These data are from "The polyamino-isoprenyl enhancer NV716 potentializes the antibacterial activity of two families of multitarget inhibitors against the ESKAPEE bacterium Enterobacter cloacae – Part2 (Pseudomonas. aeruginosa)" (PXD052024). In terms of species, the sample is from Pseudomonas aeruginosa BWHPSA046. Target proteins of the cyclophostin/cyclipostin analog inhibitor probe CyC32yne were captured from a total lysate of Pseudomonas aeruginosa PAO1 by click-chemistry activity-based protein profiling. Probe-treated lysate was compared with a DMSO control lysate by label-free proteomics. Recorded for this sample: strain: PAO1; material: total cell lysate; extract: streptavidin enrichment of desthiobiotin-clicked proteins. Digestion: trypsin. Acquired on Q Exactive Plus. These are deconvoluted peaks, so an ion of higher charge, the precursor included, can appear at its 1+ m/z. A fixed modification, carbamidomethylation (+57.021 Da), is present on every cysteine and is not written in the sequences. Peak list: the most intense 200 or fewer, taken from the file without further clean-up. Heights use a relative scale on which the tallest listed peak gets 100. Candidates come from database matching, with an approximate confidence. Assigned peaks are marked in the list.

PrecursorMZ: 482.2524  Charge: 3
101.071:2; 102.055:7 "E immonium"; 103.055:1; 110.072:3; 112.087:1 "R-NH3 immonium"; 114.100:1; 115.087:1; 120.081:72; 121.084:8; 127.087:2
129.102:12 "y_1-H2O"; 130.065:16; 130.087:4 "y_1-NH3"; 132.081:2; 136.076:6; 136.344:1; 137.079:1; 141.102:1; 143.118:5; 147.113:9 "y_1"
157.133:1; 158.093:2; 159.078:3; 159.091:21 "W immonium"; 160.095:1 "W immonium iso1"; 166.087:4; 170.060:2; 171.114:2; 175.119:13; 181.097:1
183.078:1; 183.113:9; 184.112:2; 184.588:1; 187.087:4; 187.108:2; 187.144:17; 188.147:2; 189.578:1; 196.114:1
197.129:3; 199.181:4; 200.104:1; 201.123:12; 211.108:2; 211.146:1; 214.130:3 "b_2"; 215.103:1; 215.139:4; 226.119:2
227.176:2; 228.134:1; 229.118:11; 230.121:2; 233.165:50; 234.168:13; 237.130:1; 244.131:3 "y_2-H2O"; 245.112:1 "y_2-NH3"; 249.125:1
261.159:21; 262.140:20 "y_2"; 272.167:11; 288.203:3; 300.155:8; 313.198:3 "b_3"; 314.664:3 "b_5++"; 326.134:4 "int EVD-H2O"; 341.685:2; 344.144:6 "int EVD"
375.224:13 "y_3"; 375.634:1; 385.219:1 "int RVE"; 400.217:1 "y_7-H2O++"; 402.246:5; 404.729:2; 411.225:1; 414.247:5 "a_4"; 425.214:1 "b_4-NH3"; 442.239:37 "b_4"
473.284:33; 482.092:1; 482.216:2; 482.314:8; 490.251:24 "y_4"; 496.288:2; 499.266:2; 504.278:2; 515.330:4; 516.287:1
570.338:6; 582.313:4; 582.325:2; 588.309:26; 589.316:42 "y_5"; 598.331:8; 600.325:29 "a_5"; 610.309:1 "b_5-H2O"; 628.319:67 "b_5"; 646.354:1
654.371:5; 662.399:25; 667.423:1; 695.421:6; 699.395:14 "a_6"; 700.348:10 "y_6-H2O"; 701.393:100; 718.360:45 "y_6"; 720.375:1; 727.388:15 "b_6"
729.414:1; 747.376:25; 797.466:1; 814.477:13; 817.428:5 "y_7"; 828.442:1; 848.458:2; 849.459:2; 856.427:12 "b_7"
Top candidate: GRVEWVEVDLDK
How sure: 99%
Competing matches: none in contention
Mods: none
Formula: C64H101N17O21
Calculated monoisotopic mass: 1443.7358 Da
Share of listed intensity explained: 40%
Protein's organism: Pseudomonas aeruginosa
Neutral mass: 1443.735 Da
Order not fixed by the main ion series: G1-R2